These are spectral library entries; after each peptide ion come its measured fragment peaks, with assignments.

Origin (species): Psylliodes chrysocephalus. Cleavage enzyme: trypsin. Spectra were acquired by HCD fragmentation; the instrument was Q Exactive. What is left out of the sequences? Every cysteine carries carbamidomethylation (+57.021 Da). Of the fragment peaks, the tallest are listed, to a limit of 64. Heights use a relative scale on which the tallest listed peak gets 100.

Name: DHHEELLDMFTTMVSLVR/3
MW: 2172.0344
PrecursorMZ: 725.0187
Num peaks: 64
175.120 7 y1+
185.092 3
218.150 7
219.149 6
247.144 5
253.093 6 b2+
274.187 4 y2+
329.127 53
331.234 8
357.122 100
381.164 5 b6++
387.271 4 y3+
390.151 4 b3+
428.196 15
430.303 5
437.706 3 b7++
456.191 59
474.303 21 y4+
489.269 3
495.220 46 b8++
499.219 3
500.234 3
518.286 3 y9-H2O++
519.194 3 b4+
538.802 3
546.745 2
559.345 6
560.739 13 b9++
573.372 33 y5+
603.259 16
613.320 4
615.348 6
634.274 6 b10++
647.302 4
648.234 8 b5+
674.294 7
675.793 7 b11-H2O++
684.357 3
688.389 12
704.413 26 y6+
717.309 7
729.387 9
737.345 4
745.330 3
759.425 31
760.413 5
761.317 13 b6+
805.461 32 y7+
830.462 59
870.491 4
874.404 10 b7+
885.484 6
906.508 35 y8+
956.516 3
977.530 92
989.432 32 b8+
1035.571 3 y9-H2O+
1053.576 12 y9+
1071.541 5
1076.599 27
1120.471 16 b9+
1184.618 3 y10+
1267.526 4
1299.638 3 y11+
Probability: 99%

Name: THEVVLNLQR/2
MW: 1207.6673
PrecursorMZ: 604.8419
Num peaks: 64
84.081 32
86.097 23 imm L/I
101.108 4
110.072 12 imm H
120.081 5
129.102 83
130.087 9
136.076 4
143.119 5
147.113 22
166.061 8
167.093 16
175.119 16 y1+
187.145 2
195.088 25
197.165 9
201.124 5
211.120 10 a2+
215.140 4
221.103 4 b2-H2O+
222.087 15
224.177 2
225.159 2
226.156 2
239.114 100 b2+
242.187 10
244.166 21
246.156 5
260.197 29
267.110 7 internal HE
285.134 2
286.148 2 y2-NH3+
303.177 9 y2+
350.148 3 b3-H2O+
360.166 5
366.181 2
368.156 43 b3+
375.223 2
382.192 5
439.234 2 a4+
446.261 5
467.226 15 b4+
489.239 9
530.307 7 y4+
554.317 30 y9++
561.293 4
566.298 6 b5+
578.322 6
587.306 2
595.820 6
643.388 17 y5+
690.337 2
742.458 28 y6+
762.370 2
819.380 5
841.526 38 y7+
920.455 2
948.427 12
949.443 6
952.564 2 y8-H2O+
966.436 25
970.568 77 y8+
993.484 2
1079.530 8
Probability: 99%

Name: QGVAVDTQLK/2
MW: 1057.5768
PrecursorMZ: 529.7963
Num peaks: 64
84.045 18 imm Q-NH3
84.081 18 imm K-NH3
86.097 82 imm L/I
87.056 5
101.072 21 a1+
102.055 18
104.053 5
110.071 5
129.102 46 y1-H2O+
130.086 13 y1-NH3+
136.076 41
143.117 12 internal VA-CO
147.113 34 y1+
157.097 5 internal GV
168.076 15 b2-H2O+
169.133 21
171.113 5 internal VA
173.128 12
175.120 23
185.092 16
186.087 20 b2+
199.181 5
201.123 10
207.113 5
213.087 13
217.137 28
240.135 19
245.130 12
260.196 15 y2+
267.144 5 b3-H2O+
268.129 34 b3-NH3+
285.156 23 b3+
303.177 6
311.172 19
339.167 27 b4-NH3+
345.140 5 internal DTQ
364.700 5
384.726 28
399.210 5
419.233 5
428.238 6
437.253 5 y8++
489.237 11
489.310 18 y4+
512.272 5
520.272 17
520.791 100 p-H2O++
545.282 5
552.277 9 b6-H2O+
604.248 12
604.327 35 y5+
605.340 5
627.345 6
703.400 26 y6+
704.391 5
717.343 5
728.389 11
768.441 12
774.437 32 y7+
815.420 17
845.436 5
855.470 5
870.422 12
873.497 5 y8+
Probability: 99%

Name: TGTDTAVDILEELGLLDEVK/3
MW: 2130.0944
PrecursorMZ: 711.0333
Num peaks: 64
147.113 15 y1+
199.180 25
201.123 5 internal DI-CO
215.139 7 internal LE-CO
216.097 7
227.175 11
229.118 5 internal DI
241.083 7 internal EE-H2O
243.134 15 internal LE
245.076 4 internal DE
246.181 14 y2+
259.092 14 internal EE
284.195 5
331.233 4
357.217 9 y3-H2O+
358.160 5 internal LDE
372.177 9 internal LEE
375.151 6 b4+
375.223 8 y3+
430.147 4
432.279 6
437.709 4
458.742 5
471.244 6 internal DILE
490.251 27 y4+
494.253 7
503.321 4
528.265 7
529.218 9
543.236 7
547.235 10 b6+
574.356 10
603.336 30 y5+
610.322 5
628.296 9 b7-H2O+
646.302 14 b7+
656.323 13
689.382 23
716.422 16 y6+
741.421 4
743.319 10 b8-H2O+
761.330 32 b8+
769.407 18
773.442 100 y7+
788.451 35
823.494 4
856.404 16 b9-H2O+
874.414 31 b9+
886.526 22 y8+
887.523 48
916.476 6
969.492 7 b10-H2O+
987.502 10 b10+
1000.614 10
1015.566 17 y9+
1067.610 4
1068.616 6
1116.544 9 b11+
1126.603 4 y10-H2O+
1131.566 8
1144.610 20 y10+
1227.579 4 b12-H2O+
1245.589 10 b12+
1257.693 5 y11+
Probability: 90%

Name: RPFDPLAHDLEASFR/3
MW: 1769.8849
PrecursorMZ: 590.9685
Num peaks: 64
129.102 27
130.086 10
136.076 34
147.113 13
157.109 8 y1-H2O+
159.092 7
173.128 14
175.119 19 y1+
183.149 15 internal PL-CO
185.056 14
185.165 20
195.040 9
199.181 10
201.123 14
209.103 8 internal AH
211.144 13 internal PL
213.160 11
215.139 8
228.171 9
230.077 21
234.145 7
235.144 11
251.149 9
253.093 23 internal HD
263.138 22
330.108 8
348.120 13
447.187 14
467.747 11 b8++
480.257 25 y4+
487.738 53 y8++
499.229 8 b4-NH3+
516.257 100 b4+
523.258 18 y9++
525.262 51 b9++
534.265 8 internal PLAHD
537.754 8
547.269 10
553.294 9
574.281 12
581.804 9 b10++
582.312 8
585.292 12 p-NH3+++
593.798 9
594.298 12
609.299 33 y5+
613.310 19 b5+
623.304 14
628.326 45 y11++
656.331 8
661.312 10
682.328 8
698.399 9 a6+
722.384 44 y6+
726.395 25 b6+
769.440 19 a7+
780.402 9 b7-NH3+
797.431 61 b7+
837.411 78 y7+
925.458 9
936.442 11
969.503 16
974.468 23 y8+
1045.506 15 y9+
Probability: 99%